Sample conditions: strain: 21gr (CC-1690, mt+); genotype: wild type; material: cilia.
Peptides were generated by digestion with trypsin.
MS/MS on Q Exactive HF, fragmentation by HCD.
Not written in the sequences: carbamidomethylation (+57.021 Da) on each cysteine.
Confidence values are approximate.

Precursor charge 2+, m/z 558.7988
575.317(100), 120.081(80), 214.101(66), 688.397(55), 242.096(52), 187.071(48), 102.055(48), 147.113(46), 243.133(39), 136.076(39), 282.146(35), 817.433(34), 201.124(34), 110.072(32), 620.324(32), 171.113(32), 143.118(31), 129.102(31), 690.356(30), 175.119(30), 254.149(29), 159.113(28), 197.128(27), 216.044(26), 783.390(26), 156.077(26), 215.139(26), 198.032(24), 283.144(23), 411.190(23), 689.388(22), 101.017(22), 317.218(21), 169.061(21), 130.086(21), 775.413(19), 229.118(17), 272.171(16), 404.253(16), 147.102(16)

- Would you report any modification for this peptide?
  No reportable modification.

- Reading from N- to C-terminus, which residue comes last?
  K, that is, lysine.

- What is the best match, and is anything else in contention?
  EGLELGNGSIK, almost certain

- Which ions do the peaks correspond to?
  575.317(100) [y6], 120.081(80) [?], 214.101(66) [?], 688.397(55) [y7], 242.096(52) [?], 187.071(48) [b2], 102.055(48) [a1], 147.113(46) [y1], 243.133(39) [?], 136.076(39) [?], 282.146(35) [b3-H2O], 817.433(34) [y8], 201.124(34) [?], 110.072(32) [?], 620.324(32) [?], 171.113(32) [?], 143.118(31) [?], 129.102(31) [y1-H2O], 690.356(30) [?], 175.119(30) [?], 254.149(29) [?], 159.113(28) [?], 197.128(27) [?], 216.044(26) [?], 783.390(26) [?], 156.077(26) [?], 215.139(26) [?], 198.032(24) [?], 283.144(23) [?], 411.190(23) [b4-H2O], 689.388(22) [?], 101.017(22) [?], 317.218(21) [?], 169.061(21) [b2-H2O], 130.086(21) [y1-NH3], 775.413(19) [?], 229.118(17) [?], 272.171(16) [?], 404.253(16) [y4], 147.102(16) [?]

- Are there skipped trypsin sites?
  The peptide contains none.

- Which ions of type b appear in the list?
  b2.

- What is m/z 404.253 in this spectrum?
  The peak at m/z 404.253 belongs to y4, i.e. the last 4 residues (GSIK), charge 1+.

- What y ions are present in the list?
  y1, y4, y6, y7 and y8.